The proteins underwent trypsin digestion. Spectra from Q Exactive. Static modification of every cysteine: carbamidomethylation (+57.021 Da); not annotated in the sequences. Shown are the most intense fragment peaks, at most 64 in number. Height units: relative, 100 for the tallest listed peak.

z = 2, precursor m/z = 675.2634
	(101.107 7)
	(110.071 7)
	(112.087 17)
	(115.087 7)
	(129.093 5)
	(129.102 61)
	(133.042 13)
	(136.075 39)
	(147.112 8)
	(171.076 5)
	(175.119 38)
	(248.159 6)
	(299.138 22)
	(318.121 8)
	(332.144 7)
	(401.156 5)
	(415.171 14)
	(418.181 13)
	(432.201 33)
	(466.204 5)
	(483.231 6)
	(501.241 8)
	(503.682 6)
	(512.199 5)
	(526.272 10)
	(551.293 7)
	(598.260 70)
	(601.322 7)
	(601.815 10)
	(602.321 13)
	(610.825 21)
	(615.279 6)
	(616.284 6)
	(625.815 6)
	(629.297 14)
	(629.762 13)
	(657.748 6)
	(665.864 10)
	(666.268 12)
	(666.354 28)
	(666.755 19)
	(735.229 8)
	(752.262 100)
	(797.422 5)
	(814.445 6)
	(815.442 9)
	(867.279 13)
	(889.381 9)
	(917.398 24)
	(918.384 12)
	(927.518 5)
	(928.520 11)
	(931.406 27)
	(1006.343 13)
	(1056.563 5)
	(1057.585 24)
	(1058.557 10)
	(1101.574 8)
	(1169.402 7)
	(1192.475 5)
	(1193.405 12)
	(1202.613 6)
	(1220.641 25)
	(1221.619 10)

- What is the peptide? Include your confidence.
  1. YYRDPCCCR (confidence 98%)

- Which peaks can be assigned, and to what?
  752.262 → y5
598.260 → b4
136.075 → imm Y
175.119 → y1
299.138 → a2
666.755 → p-NH3++
112.087 → imm R-NH3
867.279 → y6
133.042 → imm C(cam)
318.121 → y2-NH3
735.229 → y5-NH3
483.231 → b3
503.682 → y7-NH3++
512.199 → y7++
466.204 → b3-NH3

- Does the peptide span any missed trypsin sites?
  1: after R3.

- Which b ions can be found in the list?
  b3 and b4.